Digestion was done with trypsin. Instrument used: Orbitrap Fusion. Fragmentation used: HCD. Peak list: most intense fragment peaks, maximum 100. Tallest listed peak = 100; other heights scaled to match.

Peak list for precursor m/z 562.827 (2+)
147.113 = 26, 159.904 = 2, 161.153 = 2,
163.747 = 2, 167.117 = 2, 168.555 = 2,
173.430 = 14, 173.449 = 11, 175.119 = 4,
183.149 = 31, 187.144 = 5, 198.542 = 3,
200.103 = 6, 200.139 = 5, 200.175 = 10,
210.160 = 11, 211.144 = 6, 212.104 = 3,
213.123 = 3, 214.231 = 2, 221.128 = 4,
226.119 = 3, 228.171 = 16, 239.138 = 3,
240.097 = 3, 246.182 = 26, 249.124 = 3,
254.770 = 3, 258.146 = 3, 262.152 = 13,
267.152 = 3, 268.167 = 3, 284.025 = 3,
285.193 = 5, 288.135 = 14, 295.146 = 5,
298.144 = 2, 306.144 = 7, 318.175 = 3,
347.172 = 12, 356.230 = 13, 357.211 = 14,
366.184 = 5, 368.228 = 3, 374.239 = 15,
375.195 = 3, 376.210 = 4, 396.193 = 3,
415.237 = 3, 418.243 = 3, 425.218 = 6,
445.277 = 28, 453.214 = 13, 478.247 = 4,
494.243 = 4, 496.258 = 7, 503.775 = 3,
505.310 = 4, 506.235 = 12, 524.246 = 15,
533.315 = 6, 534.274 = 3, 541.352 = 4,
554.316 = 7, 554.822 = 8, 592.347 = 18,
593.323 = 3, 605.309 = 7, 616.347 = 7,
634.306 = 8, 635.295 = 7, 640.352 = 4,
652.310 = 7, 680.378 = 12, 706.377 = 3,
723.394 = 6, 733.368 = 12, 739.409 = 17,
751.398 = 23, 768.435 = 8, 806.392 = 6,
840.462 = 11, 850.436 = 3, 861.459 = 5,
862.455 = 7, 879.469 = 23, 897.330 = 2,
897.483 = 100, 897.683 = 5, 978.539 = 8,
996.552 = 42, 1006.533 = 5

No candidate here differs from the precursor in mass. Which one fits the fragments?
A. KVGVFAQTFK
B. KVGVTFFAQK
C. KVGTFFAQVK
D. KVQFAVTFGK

KVGTFFAQVK (C).

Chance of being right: 99%
Identified fragments:
147.113 y1
200.103 AQ internal
200.175 a2
210.160 b2-18
211.144 b2-17
221.128 TF-28 internal
228.171 b2
246.182 y2
249.124 TF internal
258.146 VGT internal
267.152 FF-28 internal
268.167 b3-17
285.193 b3
288.135 GTF-18 internal
295.146 FF internal
306.144 GTF internal
347.172 FAQ internal
356.230 y3-18
357.211 y3-17
366.184 FFA internal
368.228 b4-18
374.239 y3
376.210 b7^2
396.193 TFF internal
445.277 y4
453.214 GTFF internal
494.243 FFAQ internal
554.316 p-17^2
554.822 p-17^2 13C
592.347 y5
680.378 b6
739.409 y6
840.462 y7
861.459 b8-18
879.469 b8
897.483 y8
978.539 b9
996.552 y9